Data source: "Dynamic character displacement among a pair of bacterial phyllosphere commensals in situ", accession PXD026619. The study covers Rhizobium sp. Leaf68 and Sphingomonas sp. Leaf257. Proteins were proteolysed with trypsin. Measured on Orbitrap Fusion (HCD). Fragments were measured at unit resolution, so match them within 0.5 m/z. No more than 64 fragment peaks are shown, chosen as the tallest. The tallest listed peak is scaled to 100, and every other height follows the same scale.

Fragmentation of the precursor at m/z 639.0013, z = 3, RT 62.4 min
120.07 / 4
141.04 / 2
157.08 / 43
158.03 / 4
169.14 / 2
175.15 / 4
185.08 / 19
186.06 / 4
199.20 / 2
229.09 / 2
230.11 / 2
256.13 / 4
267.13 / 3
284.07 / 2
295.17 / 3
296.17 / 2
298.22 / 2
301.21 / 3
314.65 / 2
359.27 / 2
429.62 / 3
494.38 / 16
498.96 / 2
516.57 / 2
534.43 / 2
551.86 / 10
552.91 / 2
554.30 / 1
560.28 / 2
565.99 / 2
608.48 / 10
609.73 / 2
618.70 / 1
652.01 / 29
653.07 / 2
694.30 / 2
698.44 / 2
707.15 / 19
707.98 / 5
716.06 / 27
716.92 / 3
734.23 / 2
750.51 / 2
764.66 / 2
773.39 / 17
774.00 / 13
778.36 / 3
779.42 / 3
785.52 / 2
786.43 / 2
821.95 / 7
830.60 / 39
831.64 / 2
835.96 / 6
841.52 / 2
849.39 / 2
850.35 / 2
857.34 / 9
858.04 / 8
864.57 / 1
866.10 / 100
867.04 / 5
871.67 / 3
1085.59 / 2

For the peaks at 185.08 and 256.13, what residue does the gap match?
The gap equals 71.05 and corresponds to alanine (A), which has a residue mass of 71.04.

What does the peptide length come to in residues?
Residue count: 17.

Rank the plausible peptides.
AIANDQSLDETERLIAR, 99%

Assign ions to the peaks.
y15 2+	866.10
a2 or y1-H2O	157.08
y14 2+	830.60
y11 2+	652.01
y12 2+	716.06
b2	185.08
y12-H2O 2+ or y12-NH3 2+	707.15
y13 2+	773.39
y8 2+	494.38
y9 2+	551.86
y10 2+	608.48
y15-NH3 2+ or y15-H2O 2+	857.34
b3	256.13
y1	175.15
y5 2+	314.65

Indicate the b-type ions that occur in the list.
b2 and b3.

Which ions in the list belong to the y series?
y1, y5, y8, y9, y10, y11, y12, y13, y14 and y15.